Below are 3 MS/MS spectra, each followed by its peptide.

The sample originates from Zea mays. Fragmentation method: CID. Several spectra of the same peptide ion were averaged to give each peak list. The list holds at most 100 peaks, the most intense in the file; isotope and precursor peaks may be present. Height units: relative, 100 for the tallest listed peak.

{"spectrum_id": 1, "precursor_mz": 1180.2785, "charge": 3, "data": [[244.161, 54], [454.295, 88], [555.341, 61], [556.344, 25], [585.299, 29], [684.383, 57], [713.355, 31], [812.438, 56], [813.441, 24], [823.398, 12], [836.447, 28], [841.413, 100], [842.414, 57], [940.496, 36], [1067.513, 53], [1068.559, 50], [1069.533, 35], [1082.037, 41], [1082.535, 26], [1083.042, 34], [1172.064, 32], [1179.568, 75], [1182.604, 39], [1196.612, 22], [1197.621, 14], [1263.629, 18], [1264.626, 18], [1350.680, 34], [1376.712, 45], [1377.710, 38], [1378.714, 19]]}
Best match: VTMPGVQQPEPVLPVVAGTADQQQQQQETPLPK, 90%
Peak labels: 244.161 -> y2 | 454.295 -> y4 | 555.341 -> y5 | 556.344 -> y5 isotope | 585.299 -> b6 | 684.383 -> y6 | 713.355 -> b7 | 812.438 -> y7 | 813.441 -> y7 isotope | 823.398 -> b8-H2O | 841.413 -> b8 | 842.414 -> b8 isotope | 940.496 -> y8 | 1067.513 -> b10 | 1068.559 -> y9 | 1082.037 -> y20++ | 1082.535 -> y20++ isotope | 1083.042 -> y20++ 2nd isotope | 1196.612 -> y10 | 1197.621 -> y10 isotope | 1263.629 -> b12 | 1264.626 -> b12 isotope | 1376.712 -> b13 | 1377.710 -> b13 isotope | 1378.714 -> b13 2nd isotope

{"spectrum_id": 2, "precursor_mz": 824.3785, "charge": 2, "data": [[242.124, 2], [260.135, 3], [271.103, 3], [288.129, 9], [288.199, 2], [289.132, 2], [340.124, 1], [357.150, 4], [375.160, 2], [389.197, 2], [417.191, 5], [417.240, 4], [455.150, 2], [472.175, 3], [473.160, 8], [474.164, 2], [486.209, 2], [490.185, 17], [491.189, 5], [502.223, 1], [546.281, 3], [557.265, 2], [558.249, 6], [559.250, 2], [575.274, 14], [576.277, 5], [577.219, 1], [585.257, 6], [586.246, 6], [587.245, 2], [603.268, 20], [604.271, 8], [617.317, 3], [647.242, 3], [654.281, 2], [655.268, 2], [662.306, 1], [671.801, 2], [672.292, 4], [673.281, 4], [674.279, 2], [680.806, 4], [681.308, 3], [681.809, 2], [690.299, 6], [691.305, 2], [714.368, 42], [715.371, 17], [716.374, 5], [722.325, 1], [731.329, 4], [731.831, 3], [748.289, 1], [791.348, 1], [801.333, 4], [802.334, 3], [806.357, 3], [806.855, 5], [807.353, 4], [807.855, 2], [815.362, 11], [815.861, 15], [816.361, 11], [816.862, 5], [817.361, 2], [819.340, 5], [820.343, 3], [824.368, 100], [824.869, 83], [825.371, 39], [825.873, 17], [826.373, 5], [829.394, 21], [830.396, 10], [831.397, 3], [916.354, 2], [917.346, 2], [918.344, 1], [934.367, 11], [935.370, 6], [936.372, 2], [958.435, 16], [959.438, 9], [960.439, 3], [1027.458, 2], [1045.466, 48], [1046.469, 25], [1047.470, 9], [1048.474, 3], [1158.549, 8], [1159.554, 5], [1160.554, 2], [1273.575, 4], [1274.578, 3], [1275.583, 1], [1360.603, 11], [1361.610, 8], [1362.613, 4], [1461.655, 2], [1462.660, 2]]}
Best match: WTSDISEDPAEEIR, 99%
Peak labels: 260.135 -> a2 | 288.129 -> b2 | 288.199 -> y2 | 289.132 -> b2 isotope | 357.150 -> b3-H2O | 375.160 -> b3 | 417.191 -> internal-TSDI | 417.240 -> y3 | 472.175 -> b4-H2O | 490.185 -> b4 | 491.189 -> b4 isotope | 546.281 -> y4 | 575.274 -> a5 | 576.277 -> a5 isotope | 585.257 -> b5-H2O | 603.268 -> b5 | 604.271 -> b5 isotope | 617.317 -> y5 | 662.306 -> a6 | 671.801 -> y12-H2O++ | 672.292 -> b6-H2O | 680.806 -> y12++ | 681.308 -> y12++ isotope | 681.809 -> y12++ 2nd isotope | 690.299 -> b6 | 691.305 -> b6 isotope | 714.368 -> y6 | 715.371 -> y6 isotope | 716.374 -> y6 2nd isotope | 722.325 -> y13-H2O++ | 731.329 -> y13++ | 731.831 -> y13++ isotope | 791.348 -> a7 | 801.333 -> b7-H2O | 802.334 -> b7-H2O isotope | 815.362 -> p-H2O++ | 815.861 -> p-NH3++ | 816.361 -> p-NH3++ isotope | 816.862 -> p-NH3++ 2nd isotope | 817.361 -> p-NH3++ 3rd isotope | 819.340 -> b7 | 820.343 -> b7 isotope | 824.368 -> p++ | 824.869 -> p++ isotope | 825.371 -> p++ 2nd isotope | 825.873 -> p++ 3rd isotope | 829.394 -> y7 | 830.396 -> y7 isotope | 831.397 -> y7 2nd isotope | 916.354 -> b8-H2O | 917.346 -> b8-H2O isotope | 918.344 -> b8-H2O 2nd isotope | 934.367 -> b8 | 935.370 -> b8 isotope | 936.372 -> b8 2nd isotope | 958.435 -> y8 | 959.438 -> y8 isotope | 960.439 -> y8 2nd isotope | 1027.458 -> y9-H2O | 1045.466 -> y9 | 1046.469 -> y9 isotope | 1047.470 -> y9 2nd isotope | 1048.474 -> y9 3rd isotope | 1158.549 -> y10 | 1159.554 -> y10 isotope | 1160.554 -> y10 2nd isotope | 1273.575 -> y11 | 1274.578 -> y11 isotope | 1275.583 -> y11 2nd isotope | 1360.603 -> y12 | 1361.610 -> y12 isotope | 1362.613 -> y12 2nd isotope | 1461.655 -> y13 | 1462.660 -> y13 isotope

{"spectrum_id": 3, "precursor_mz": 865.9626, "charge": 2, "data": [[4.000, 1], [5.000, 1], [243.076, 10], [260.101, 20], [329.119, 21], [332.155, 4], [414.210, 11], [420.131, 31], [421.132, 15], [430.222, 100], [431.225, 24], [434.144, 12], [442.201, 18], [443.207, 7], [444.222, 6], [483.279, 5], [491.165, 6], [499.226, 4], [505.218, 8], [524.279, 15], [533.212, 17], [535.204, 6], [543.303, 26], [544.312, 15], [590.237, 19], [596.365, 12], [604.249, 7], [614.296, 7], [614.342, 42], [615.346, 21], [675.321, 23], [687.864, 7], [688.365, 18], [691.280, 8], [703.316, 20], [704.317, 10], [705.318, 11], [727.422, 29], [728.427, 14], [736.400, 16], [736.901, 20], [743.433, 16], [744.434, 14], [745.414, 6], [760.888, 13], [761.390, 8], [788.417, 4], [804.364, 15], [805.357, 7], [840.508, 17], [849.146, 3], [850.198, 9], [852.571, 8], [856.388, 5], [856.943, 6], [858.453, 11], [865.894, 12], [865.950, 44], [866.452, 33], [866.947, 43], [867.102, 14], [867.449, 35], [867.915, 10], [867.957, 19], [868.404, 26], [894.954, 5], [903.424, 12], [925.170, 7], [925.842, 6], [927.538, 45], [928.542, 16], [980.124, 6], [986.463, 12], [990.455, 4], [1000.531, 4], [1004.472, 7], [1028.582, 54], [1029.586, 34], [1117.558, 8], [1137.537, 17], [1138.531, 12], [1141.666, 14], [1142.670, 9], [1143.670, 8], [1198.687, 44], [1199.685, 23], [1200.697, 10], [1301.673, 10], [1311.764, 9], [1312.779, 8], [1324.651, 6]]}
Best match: VC[+57.0215]C[+57.0215]LGLTSLIALPADK, 99%
Peak labels: 260.101 -> b2 | 420.131 -> b3 | 421.132 -> b3 isotope | 430.222 -> y4 | 431.225 -> y4 isotope | 434.144 -> internal-C[+57.0215]C[+57.0215]L | 444.222 -> internal-C[+57.0215]LGL | 491.165 -> internal-C[+57.0215]C[+57.0215]LG | 505.218 -> a4 | 533.212 -> b4 | 543.303 -> y5 | 544.312 -> y5 isotope | 590.237 -> b5 | 614.342 -> y6 | 615.346 -> y6 isotope | 675.321 -> a6 | 703.316 -> b6 | 704.317 -> b6 isotope | 727.422 -> y7 | 728.427 -> y7 isotope | 736.400 -> y14++ | 736.901 -> y14++ isotope | 804.364 -> b7 | 805.357 -> b7 isotope | 840.508 -> y8 | 856.943 -> p-H2O++ | 865.950 -> p++ | 866.452 -> p++ isotope | 866.947 -> p++ 2nd isotope | 867.449 -> p++ 3rd isotope | 927.538 -> y9 | 928.542 -> y9 isotope | 986.463 -> b9-H2O | 1004.472 -> b9 | 1028.582 -> y10 | 1029.586 -> y10 isotope | 1117.558 -> b10 | 1141.666 -> y11 | 1142.670 -> y11 isotope | 1143.670 -> y11 2nd isotope | 1198.687 -> y12 | 1199.685 -> y12 isotope | 1200.697 -> y12 2nd isotope | 1301.673 -> b12 | 1311.764 -> y13 | 1312.779 -> y13 isotope